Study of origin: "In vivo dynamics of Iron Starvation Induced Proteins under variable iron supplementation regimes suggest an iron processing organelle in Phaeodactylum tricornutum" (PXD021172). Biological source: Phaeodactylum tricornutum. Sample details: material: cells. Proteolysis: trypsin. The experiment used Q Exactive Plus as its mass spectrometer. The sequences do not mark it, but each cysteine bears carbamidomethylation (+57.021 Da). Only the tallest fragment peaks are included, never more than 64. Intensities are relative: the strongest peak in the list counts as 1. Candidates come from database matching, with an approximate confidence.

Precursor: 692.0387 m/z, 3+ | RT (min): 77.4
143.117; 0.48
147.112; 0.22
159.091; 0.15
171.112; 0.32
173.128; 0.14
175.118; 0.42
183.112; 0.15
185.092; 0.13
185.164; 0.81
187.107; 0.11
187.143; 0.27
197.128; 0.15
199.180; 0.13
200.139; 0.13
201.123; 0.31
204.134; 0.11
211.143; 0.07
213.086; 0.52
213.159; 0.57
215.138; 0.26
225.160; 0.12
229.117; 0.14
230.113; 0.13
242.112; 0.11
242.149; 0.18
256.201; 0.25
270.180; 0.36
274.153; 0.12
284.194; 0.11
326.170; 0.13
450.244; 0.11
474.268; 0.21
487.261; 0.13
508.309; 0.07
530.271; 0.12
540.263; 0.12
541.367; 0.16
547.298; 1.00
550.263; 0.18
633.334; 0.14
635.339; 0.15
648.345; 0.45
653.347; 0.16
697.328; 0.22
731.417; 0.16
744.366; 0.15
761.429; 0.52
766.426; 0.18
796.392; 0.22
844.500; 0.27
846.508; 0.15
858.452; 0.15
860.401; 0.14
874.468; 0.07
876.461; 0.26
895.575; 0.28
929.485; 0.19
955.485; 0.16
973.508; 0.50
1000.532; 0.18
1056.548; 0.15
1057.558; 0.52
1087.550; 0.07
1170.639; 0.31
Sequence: LGVIQFTDLNPDLTPFQR
P(correct): 0.99
Other candidates: none
Molecular formula: C95H148N24O28 | Calculated monoisotopic mass: 2073.0895 Da | Precursor mass error: +2.3 ppm | Intensity explained: 35% | Bonds covered: 11 of 17 | From protein: V-type proton ATPase subunit a (PHATRDRAFT_28794, B7G3I2) | Protein's organism: Phaeodactylum tricornutum | Neutral mass: 2073.094 Da | Stretches of unproven order: L1-G2, I4-D8, F16-Q17
Assignments: [(143.117, "a2"), (171.112, "b2"), (175.118, "y1"), (270.180, "b3"), (274.153, "y4^2"), (326.170, "internal-PDL"), (450.244, "y3"), (487.261, "y8^2"), (530.271, "y4-NH3"), (547.298, "y4"), (648.345, "y5"), (761.429, "y6"), (858.452, "y7-H2O"), (874.468, "b8"), (876.461, "y7"), (973.508, "y8"), (1087.550, "y9")]